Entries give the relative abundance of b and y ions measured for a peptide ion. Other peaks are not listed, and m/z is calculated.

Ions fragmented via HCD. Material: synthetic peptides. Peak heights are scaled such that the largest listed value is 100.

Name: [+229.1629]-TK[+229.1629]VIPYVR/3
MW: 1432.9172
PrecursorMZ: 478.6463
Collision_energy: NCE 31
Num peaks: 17
175.119 66 y(1)
267.655 1 y(4)++
274.187 2 y(2)
331.218 3 b(1)
344.742 11 b(2)++
394.276 34 b(3)++
450.818 100 b(4)++
499.344 7 b(5)++
534.303 23 y(4)
552.361 7 y(7)++
580.876 64 b(6)++
630.410 25 b(7)++
647.388 4 y(5)
746.456 4 y(6)
787.544 1 b(3)
900.628 4 b(4)
1160.744 1 b(6)

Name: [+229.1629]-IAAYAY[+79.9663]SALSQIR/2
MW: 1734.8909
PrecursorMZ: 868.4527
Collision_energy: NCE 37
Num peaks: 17
175.119 48 y(1)
288.203 9 y(2)
343.254 100 b(1)
414.291 40 b(2)
416.262 5 y(3)
485.328 37 b(3)
503.294 13 y(4)
648.392 23 b(4)
687.415 5 y(6)
719.429 20 b(5)
1049.491 5 b(7)
1088.514 13 y(9)
1233.612 11 b(9)
1251.577 11 y(10)
1322.614 11 y(11)
1393.651 30 y(12)
1561.786 8 b(12)

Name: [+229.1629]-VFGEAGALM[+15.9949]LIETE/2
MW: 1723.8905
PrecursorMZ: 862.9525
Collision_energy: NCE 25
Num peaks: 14
148.060 40 y(1)
249.108 100 y(2)
329.239 13 b(1)
378.151 33 y(3)
491.235 13 y(4)
604.319 20 y(5)
662.371 13 b(4)
733.408 27 b(5)
861.467 93 b(7)
974.551 80 b(8)
1121.586 87 b(9)
1234.670 67 b(10)
1347.754 60 b(11)
1476.797 20 b(12)

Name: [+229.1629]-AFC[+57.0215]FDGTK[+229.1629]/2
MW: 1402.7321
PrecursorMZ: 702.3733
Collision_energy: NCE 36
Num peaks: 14
301.207 51 b(1)
376.276 27 y(1)
448.276 25 b(2)
477.323 8 y(2)
534.345 100 y(3)
608.306 22 b(3)
649.372 19 y(4)
755.375 9 b(4)
796.440 21 y(5)
870.402 68 b(5)
927.423 7 b(6)
956.471 22 y(6)
1028.471 9 b(7)
1103.539 25 y(7)

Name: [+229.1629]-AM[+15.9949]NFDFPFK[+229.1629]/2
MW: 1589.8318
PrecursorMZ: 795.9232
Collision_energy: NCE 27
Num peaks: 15
301.207 21 b(1)
376.276 26 y(1)
448.243 7 b(2)
523.344 4 y(2)
562.286 4 b(3)
620.397 46 y(3)
709.354 7 b(4)
767.465 100 y(4)
824.381 56 b(5)
882.492 8 y(5)
971.449 13 b(6)
1029.561 3 y(6)
1143.604 4 y(7)
1215.571 2 b(8)
1290.639 2 y(8)

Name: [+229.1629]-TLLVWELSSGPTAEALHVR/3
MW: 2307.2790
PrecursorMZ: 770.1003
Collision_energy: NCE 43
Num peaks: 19
175.119 25 y(1)
274.187 7 y(2)
331.218 12 b(1)
411.246 10 y(3)
444.302 37 b(2)
557.386 86 b(3)
595.367 21 y(5)
656.454 100 b(4)
724.410 13 y(6)
795.447 16 y(7)
842.534 30 b(5)
896.495 13 y(8)
971.576 29 b(6)
993.548 14 y(9)
1050.569 13 y(10)
1084.660 3 b(7)
1137.601 10 y(11)
1224.633 11 y(12)
1337.717 4 y(13)